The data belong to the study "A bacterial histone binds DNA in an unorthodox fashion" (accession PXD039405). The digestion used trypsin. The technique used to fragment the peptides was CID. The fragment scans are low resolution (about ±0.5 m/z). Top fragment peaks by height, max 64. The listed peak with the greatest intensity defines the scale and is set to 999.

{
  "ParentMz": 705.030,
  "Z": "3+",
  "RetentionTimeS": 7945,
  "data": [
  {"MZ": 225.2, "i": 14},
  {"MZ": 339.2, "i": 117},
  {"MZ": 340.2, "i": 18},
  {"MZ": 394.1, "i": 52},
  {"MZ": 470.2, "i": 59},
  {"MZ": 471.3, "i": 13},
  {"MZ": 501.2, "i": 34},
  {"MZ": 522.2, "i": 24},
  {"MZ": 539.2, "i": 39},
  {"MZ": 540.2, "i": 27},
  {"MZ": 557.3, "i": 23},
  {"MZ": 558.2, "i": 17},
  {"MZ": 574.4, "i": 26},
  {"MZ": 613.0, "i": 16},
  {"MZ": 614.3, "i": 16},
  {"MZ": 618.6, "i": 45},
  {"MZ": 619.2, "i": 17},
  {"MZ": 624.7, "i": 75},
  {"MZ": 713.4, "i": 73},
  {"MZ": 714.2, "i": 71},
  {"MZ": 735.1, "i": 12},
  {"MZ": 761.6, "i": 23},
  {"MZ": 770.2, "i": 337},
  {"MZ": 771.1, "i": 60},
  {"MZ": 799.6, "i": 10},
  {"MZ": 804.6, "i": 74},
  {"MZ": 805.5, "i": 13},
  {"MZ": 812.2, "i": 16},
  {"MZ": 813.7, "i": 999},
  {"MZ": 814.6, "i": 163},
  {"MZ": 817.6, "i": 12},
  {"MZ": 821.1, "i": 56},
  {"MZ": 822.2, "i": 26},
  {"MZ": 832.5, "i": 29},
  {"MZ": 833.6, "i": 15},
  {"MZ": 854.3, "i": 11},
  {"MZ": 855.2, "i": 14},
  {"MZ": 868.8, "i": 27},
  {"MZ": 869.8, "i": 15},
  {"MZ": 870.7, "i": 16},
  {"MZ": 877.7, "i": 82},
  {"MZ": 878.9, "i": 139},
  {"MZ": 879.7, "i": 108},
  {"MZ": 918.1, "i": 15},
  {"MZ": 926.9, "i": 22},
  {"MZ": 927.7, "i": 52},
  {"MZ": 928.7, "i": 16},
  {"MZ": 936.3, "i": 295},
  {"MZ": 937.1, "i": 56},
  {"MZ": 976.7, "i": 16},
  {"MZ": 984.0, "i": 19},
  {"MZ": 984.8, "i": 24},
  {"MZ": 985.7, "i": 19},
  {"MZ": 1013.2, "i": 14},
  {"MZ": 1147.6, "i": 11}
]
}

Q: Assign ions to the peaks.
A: 339.2 is b3-H2O or y9-H2O^3+ | 501.2 is y4 | 557.3 is b5-H2O | 574.4 is y10^2+ | 624.7 is y16^3+ | 713.4 is y12^2+ | 770.2 is y13^2+ | 813.7 is y14^2+ | 832.5 is y7 | 833.6 is y7 isotope | 878.9 is y15^2+ | 936.3 is y16^2+

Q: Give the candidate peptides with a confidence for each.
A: EINMSLFMDSLAFLPEKK
Confidence: 0.99

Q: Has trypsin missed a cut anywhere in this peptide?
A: The enzyme failed to cut after K17, giving a count of 1.

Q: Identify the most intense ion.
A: It is y14^2+ at m/z 813.7: the last 14 residues (SLFMDSLAFLPEKK), charge 2+.

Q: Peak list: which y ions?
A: y4, y7, y10, y12, y13, y14, y15 and y16.